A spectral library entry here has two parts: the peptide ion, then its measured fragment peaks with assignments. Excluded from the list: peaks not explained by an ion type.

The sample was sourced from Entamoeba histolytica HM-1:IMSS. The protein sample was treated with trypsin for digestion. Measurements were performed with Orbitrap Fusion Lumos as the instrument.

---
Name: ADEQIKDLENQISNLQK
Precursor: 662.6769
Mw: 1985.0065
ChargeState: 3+
productMz: [159.08, 187.07, 257.16, 258.14, 275.17, 315.17, 316.11, 388.26, 406.74, 444.17, 502.30, 557.26, 589.33, 702.41, 715.39, 800.38, 813.44, 830.47, 913.46, 944.51, 1042.50]
rel_int: [18, 43, 11, 21, 19, 17, 12, 12, 9, 29, 13, 15, 100, 59, 8, 19, 13, 12, 16, 15, 16]
annotation: ["a2", "b2", "y2-H2O", "y2-NH3", "y2", "internal ISN", "b3", "y3", "y7-H2O²⁺", "b4", "y4", "b5", "y5", "y6", "y12²⁺", "b7", "y7-NH3", "y7", "b8", "y8", "b9"]
Probability: 99%